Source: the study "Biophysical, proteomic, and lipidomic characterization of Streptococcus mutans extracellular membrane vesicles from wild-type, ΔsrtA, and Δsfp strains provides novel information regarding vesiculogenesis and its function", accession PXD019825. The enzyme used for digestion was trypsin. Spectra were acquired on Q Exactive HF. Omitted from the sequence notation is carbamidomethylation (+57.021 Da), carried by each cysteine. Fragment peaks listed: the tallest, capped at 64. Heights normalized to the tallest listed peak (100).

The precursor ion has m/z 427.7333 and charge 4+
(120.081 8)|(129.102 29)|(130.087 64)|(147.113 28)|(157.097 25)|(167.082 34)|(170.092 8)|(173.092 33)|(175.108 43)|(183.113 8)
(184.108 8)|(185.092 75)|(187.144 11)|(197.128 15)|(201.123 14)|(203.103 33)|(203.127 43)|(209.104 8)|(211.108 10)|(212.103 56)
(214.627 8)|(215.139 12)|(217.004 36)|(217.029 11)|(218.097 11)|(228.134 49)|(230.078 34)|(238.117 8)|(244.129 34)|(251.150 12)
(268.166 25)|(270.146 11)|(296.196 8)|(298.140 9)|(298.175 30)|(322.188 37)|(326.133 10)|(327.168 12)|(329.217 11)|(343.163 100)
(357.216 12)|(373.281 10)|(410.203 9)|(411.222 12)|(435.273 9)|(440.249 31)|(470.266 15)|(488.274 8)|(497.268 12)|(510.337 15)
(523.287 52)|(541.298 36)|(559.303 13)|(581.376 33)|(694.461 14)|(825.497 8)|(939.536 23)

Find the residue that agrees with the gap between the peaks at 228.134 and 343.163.
For a gap of 115.029, the match is aspartate (D), with residue mass 115.027.

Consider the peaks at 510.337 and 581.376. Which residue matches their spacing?
The distance between the peaks is 71.039, which fits the residue mass of alanine (A), 71.037.

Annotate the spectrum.
343.16  b3
130.09  y1-NH3
228.13  b2
322.19  LAH internal
581.38  y5
129.10  y1-H2O
147.11  y1
939.54  y8
510.34  y4
694.46  y6
187.14  y3++
373.28  y3
211.11  b2-NH3
326.13  b3-NH3
435.27  LAHL internal
825.50  y7

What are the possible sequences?
INDLTDPNMLAHLLK
Chance of being right: 0.99

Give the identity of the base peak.
m/z 343.163 represents b3, namely the first 3 residues (IND), charge 1+.